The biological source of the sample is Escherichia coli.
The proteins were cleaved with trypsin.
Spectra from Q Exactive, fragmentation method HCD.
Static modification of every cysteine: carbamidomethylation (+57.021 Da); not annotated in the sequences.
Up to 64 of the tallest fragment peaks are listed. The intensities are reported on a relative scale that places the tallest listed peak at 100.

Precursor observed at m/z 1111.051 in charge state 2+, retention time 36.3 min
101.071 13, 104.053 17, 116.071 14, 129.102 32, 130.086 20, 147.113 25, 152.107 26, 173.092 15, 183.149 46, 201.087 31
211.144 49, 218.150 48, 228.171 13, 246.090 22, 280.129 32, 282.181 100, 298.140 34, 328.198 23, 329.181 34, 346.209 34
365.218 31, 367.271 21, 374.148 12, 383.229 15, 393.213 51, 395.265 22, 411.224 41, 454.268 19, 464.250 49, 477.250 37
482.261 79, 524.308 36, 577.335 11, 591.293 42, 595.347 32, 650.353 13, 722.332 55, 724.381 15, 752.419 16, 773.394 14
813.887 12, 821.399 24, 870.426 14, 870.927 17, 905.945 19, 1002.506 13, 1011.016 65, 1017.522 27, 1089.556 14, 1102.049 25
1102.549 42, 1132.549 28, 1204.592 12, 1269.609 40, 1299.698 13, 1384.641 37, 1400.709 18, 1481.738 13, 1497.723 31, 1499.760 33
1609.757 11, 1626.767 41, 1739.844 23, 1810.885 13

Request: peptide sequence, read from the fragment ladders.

Precursor m/z 1111.051, charge 2+, neutral mass 2220.087 Da.

Here is the y series, read from the C-terminus and starting from water plus a proton (19.018):
y1 147.113: +128.095 = K
y2 218.150: +71.037 = A
y3 346.209: +128.059 = Q
y4 477.250: +131.041 = M
y5 591.293: +114.043 = N
y6 722.332: +131.039 = M
y7 821.399: +99.067 = V
y ion 1017.522: +196.123 = a mass that would fit P + V
y ion 1132.549: +115.027 = D
y ion 1269.609: +137.060 = H
y ion 1384.641: +115.032 = D
y ion 1497.723: +113.082 = L/I
y ion 1626.767: +129.044 = E
y ion 1739.844: +113.077 = L/I
y ion 1810.885: +71.041 = A
How far from the last y ion to MH+? 410.21 = a stretch that the mass alone does not identify

b fragments, read from the N-terminus, starting with one proton (1.007):
b2 201.087: +200.080 = a mass that would fit A + E
b3 298.140: +97.053 = P
b4 411.224: +113.084 = L/I
b5 482.261: +71.037 = A
b6 595.347: +113.086 = L/I
b7 724.381: +129.034 = E
b ion 1089.556: +365.175 = a stretch that the mass alone does not identify
b ion 1204.592: +115.036 = D
b ion 1400.709: +196.117 = a mass that would fit P + V

Result: <200.080>PLALELDHD<196.117>VMNMQAK, incomplete where a mass is shown. L is written for L/I.

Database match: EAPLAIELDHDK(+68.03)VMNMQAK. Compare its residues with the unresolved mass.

Gap 200.080 -> EA (200.080)
Gap 196.117 -> K(+68.03) (196.121)
The whole peptide comes to 2220.092 Da, against 2220.087 measured.

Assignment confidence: 0.99
Fragment annotation: 101.071: imm Q, 104.053: imm M, 129.102: y1-H2O, 130.086: y1-NH3, 147.113: y1, 173.092: a2, 183.149: internal PL-CO, 201.087: b2, 211.144: internal PL, 218.150: y2, 246.090: internal MN, 280.129: b3-H2O, 282.181: internal APL, 298.140: b3, 328.198: y3-H2O, 329.181: y3-NH3, 346.209: y3, 374.148: internal NMQ, 383.229: a4, 393.213: b4-H2O, 395.265: internal PLAI, 411.224: b4, 454.268: a5, 464.250: b5-H2O, 477.250: y4, 482.261: b5, 524.308: internal PLAIE, 577.335: b6-H2O, 591.293: y5, 595.347: b6, 722.332: y6, 724.381: b7, 813.887: y13++, 821.399: y7, 870.426: y14++, 870.927: y14++ isotope, 905.945: y15++, 1002.506: y17-NH3++, 1011.016: y17++, 1017.522: y8, 1089.556: b10, 1102.049: precursor-H2O++, 1102.549: precursor-NH3++, 1132.549: y9, 1204.592: b11, 1269.609: y10, 1384.641: y11, 1400.709: b12, 1497.723: y12, 1626.767: y13, 1739.844: y14, 1810.885: y15